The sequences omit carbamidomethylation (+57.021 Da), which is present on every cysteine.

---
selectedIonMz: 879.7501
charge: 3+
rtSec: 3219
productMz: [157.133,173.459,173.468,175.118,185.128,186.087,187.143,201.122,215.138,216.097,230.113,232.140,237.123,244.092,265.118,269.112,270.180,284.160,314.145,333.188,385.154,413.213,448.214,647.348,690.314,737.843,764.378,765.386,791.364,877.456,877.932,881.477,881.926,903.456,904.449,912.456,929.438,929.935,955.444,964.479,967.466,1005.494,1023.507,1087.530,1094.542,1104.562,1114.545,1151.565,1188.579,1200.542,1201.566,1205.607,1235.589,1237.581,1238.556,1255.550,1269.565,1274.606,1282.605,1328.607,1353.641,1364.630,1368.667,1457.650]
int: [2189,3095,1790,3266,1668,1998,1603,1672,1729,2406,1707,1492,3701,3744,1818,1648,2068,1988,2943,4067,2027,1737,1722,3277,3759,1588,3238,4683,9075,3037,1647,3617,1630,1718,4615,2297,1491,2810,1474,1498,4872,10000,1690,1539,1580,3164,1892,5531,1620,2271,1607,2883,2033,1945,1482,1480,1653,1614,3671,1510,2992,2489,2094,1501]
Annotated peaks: 175.118 [y1 +R], 232.140 [y2 +G], 333.188 [y3 +T], 448.214 [y4 +D], 690.314 [y6 +NQ], 791.364 [y7 +T], 904.449 [y8 +L], 1005.494 [y9 +T], 1104.562 [y10 +V], 1205.607 [y11 +T], 1368.667 [y12 +Y], 186.087 [b2 +GQ], 314.145 [b3 +Q], 413.213 [b4 +V], 955.444 [b9], 1269.565 [b13], 216.097 [y4-NH3++], 1087.530 [y10-NH3], 1188.579 [y11-NH3], 244.092 [int. ADG]
Suggested sequence: GQQVNEDALADGAYTVTLTNQDTGR, 0.99
Chemical formula: C108H173N33O44
Calculated monoisotopic mass: 2636.2314 Da
Error: -1.1 ppm
Cleavages seen: 15 of 24
Precursor neutral mass: 2636.228 Da
Specificity: one end was not made by the enzyme
Stretches of unproven order: G1-Q2, N5-L9, A10-A13, N20-Q21

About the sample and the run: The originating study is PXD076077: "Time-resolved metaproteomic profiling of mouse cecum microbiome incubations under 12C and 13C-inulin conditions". enzyme=trypsin. Instrument and fragmentation method: Orbitrap Fusion, HCD.